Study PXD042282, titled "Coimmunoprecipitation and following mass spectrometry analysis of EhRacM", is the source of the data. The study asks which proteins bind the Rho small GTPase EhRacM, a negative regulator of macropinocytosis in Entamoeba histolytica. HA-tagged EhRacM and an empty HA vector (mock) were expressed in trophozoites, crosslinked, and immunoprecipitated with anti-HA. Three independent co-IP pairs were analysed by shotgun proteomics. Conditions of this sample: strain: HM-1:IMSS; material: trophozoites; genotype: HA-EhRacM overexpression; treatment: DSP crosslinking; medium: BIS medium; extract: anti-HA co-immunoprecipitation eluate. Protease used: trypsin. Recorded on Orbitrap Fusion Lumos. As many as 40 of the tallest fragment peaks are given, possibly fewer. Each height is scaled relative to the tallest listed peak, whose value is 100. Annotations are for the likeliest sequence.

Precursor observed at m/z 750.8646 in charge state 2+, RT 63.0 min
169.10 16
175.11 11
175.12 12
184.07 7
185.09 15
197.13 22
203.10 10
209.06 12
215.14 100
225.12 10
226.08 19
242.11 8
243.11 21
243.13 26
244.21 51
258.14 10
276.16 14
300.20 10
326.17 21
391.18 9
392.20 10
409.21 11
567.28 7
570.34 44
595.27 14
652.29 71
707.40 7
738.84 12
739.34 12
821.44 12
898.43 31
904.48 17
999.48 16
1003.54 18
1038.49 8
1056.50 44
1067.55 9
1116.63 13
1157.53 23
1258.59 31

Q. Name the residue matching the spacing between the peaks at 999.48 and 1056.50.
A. Gap of 57.02 observed, consistent with residue mass 57.02 for glycine (G).

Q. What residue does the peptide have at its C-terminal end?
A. Lysine, written K.

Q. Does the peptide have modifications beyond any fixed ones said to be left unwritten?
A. No, there is none to report.

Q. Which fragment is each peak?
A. y2+ +EK 276.16 | y3+ +D 391.18 | y5+ +GF 595.27 | y6+ +G 652.29 | y8+ +FV 898.43 | y9+ +T 999.48 | y10+ +G 1056.50 | y12+ +TT 1258.59 | b2+ +EI 243.13 | y2-H2O+ 258.14 | y10-H2O+ 1038.49 | b2-H2O+ 225.12 | b3-H2O+ 326.17 | a2+ 215.14 | internal TT-CO 175.11 | internal TT-H2O 185.09 | internal TT 203.10

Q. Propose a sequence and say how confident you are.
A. EITTGTFVGGFDEK (prob. 99%)